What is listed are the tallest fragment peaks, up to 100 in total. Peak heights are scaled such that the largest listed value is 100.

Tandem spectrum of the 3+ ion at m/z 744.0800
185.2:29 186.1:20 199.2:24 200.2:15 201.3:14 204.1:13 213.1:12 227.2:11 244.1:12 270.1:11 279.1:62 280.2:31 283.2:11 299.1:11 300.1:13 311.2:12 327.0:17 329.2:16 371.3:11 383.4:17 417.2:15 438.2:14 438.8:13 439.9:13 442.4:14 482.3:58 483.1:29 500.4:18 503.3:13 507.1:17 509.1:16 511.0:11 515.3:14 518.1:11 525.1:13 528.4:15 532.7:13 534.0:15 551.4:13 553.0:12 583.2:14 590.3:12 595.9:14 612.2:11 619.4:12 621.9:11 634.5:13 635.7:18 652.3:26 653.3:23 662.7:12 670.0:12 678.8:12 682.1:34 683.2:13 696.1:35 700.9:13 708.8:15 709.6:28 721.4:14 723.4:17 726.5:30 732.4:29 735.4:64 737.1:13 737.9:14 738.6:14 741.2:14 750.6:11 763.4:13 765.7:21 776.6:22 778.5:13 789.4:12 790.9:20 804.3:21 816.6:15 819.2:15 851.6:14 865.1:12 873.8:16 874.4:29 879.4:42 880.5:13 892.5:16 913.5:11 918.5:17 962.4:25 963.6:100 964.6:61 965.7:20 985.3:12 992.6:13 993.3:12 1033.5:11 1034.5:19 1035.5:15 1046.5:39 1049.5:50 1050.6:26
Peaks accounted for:
| m/z | ion |
|---|---|
| 515.3 | y4 |
| 652.3 | y5 |
| 963.6 | y8 |
| 482.3 | y8++ |
| 1034.5 | y9 |
| 778.5 | y14++ |
| 417.2 | b3 |
| 732.4 | b7 |
| 879.4 | b8 |
| 992.6 | b9 |
| 1049.5 | b10 |
| 634.5 | b12++ |
| 880.5 | b8 iso1 |
| 964.6 | y8 iso1 |
| 1035.5 | y9 iso1 |
| 1050.6 | b10 iso1 |
Ranked matches: {"RFLNSGGFIGFAPTIHQIVR": "secure"}
Chemical formula: C104H160N30O25
Precursor mass error: +0.5 ppm
Intensity explained: 26%
Bonds covered: 10 of 19
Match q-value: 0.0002
Protein's organism: Mus musculus
Residues whose order the peaks leave open: R1-L3, N4-G6, P13-I15, Q17-R20

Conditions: Origin (species): Mus musculus. Experimental condition: material: oncogene-expressing (E1A, HRas G12V) mouse embryonic fibroblasts; genotype: control shRNA (Renilla); medium: DMEM with 10% FBS. Protein cleavage by trypsin. Data were collected with HCD fragmentation on Orbitrap Eclipse. Low-resolution MS/MS; allow 0.5 m/z on fragment masses.